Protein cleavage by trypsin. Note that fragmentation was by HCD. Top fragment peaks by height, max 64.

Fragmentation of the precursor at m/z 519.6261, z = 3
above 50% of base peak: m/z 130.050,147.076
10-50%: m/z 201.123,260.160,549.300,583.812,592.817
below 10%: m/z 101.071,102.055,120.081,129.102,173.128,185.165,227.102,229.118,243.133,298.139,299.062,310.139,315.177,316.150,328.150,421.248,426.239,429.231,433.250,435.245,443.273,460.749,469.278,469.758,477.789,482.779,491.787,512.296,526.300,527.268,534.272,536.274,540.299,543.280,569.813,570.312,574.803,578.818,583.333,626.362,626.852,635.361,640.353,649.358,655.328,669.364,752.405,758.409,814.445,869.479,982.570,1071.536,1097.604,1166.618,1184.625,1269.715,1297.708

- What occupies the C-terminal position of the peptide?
  Glutamine (Q)

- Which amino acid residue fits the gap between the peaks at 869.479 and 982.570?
  The residue mass of leucine or isoleucine (L/I) is 113.084, which matches the gap of 113.091.

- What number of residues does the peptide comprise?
  The peptide is 14 residues long.

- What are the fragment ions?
  - y1 +Q, 147.076
- y2 +L, 260.160
- b3 +RSA, 315.177
- b4 +K, 443.273
- b6 +PE, 669.364
- b8 +TV, 869.479
- b8++, 435.245
- b9 +I, 982.570
- b9++, 491.787
- b10 +D, 1097.604
- b10++, 549.300
- b11 +S, 1184.625
- b11++, 592.817
- b12 +L, 1297.708
- b12++, 649.358
- y1-NH3, 130.050
- y2-NH3, 243.133
- b7-H2O, 752.405
- b9-H2O++, 482.779
- b10-H2O++, 540.299
- b11-H2O, 1166.618
- b11-H2O++, 583.812
- b12-H2O++, 640.353
- a12, 1269.715
- int(TV-CO), 173.128
- int(TV), 201.123
- int(PE), 227.102
- int(ID), 229.118
- int(IDS-H2O), 298.139
- int(PET-H2O), 310.139
- int(IDS), 316.150
- int(PET), 328.150
- int(TVID), 429.231
- int(PETVID), 655.328
- immonium Q, 101.071
- immonium E, 102.055

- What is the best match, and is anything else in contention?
  RSAKPETVIDSLLQ [high, 99%]

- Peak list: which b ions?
  b3, b4, b6, b8, b9, b10, b11 and b12.

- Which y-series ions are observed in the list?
  y1 and y2.